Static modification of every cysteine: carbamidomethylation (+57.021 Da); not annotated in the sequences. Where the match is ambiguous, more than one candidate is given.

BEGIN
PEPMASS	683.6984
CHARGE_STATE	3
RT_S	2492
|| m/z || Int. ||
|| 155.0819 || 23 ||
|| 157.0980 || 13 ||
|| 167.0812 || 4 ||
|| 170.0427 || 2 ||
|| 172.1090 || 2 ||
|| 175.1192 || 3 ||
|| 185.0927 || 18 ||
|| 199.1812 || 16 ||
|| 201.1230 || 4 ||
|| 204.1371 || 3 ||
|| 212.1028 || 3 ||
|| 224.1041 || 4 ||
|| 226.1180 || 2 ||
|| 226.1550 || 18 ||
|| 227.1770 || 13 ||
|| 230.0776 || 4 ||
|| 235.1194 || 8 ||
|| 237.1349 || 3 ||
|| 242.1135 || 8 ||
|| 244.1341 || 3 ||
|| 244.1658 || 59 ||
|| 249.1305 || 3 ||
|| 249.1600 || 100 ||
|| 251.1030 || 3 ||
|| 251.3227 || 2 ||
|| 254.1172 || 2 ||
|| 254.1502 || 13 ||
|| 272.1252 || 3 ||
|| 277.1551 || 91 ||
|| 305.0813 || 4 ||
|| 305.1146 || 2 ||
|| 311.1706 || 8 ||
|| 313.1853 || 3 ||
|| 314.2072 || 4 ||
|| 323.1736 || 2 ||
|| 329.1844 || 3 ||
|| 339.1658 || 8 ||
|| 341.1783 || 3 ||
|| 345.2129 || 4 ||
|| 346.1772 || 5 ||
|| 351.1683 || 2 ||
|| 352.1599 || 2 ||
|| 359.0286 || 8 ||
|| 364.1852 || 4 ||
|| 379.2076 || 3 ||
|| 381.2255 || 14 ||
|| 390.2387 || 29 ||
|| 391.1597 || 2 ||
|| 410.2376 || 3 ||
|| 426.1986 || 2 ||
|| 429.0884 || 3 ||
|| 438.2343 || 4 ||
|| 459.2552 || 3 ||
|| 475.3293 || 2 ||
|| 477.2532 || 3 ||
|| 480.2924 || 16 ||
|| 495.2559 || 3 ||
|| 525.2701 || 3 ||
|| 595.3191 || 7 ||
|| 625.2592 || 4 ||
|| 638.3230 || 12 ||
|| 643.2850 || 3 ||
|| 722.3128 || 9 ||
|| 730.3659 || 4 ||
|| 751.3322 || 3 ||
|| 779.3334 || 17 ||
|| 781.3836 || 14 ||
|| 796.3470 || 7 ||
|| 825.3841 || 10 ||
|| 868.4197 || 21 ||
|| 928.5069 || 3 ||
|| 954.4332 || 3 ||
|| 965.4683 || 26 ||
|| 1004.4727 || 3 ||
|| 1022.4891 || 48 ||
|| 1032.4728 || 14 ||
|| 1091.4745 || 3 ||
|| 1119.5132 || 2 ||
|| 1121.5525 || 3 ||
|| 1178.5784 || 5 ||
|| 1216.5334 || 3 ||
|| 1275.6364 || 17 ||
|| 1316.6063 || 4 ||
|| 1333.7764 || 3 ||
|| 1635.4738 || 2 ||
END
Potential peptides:
#1 YLLLSPSPGVGPSGEDVHPK (99%)
Modifications: none
Molecular formula: C93H145N23O29
Precursor error: +7.6 ppm
Bonds covered: 14 of 19
Protein: Mannosyl-oligosaccharide glucosidase (SMACR_02453, A0A8S8ZVH8)
Protein positions: 250-269
Order not fixed by the main ion series: Y1-L2, L4-S5, P6-S7, G14-E15, P19-K20
Annotation: 249.1600 = a2 | 277.1551 = b2 | 244.1658 = y2 | 1022.4891 = y10 | 390.2387 = b3 | 965.4683 = y9 | 155.0819 = internal PG | 868.4197 = y8 | 226.1550 = y2-H2O | 185.0927 = internal SP | 1275.6364 = y13 | 199.1812 = internal LL-CO | 480.2924 = y4 | 781.3836 = y7 | 381.2255 = y3 | 254.1502 = internal PGV | 227.1770 = internal LL | 157.0980 = internal GV | 638.3230 = y13++ | 242.1135 = internal SPG | 235.1194 = internal HP | 311.1706 = internal PGVG | 339.1658 = internal PSPG | 595.3191 = y5 | 1178.5784 = y12 | 224.1041 = internal SPG-H2O | 201.1230 = internal LS | 438.2343 = internal PSPGV | 314.2072 = internal LLS | 730.3659 = y15++ | 167.0812 = internal SP-H2O | 1121.5525 = y11 | 237.1349 = internal VH | 495.2559 = internal PSPGVG | 1004.4727 = y10-H2O | 272.1252 = internal SPS | 928.5069 = b9 | 426.1986 = y8-NH3++ | 352.1599 = internal DVH

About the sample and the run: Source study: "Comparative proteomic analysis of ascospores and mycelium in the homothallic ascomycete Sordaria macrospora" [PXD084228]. The sample was taken from Sordaria macrospora. Sample conditions: genotype: wild type; medium: SWG medium. The protease used was trypsin. Acquired on Q Exactive HF with HCD.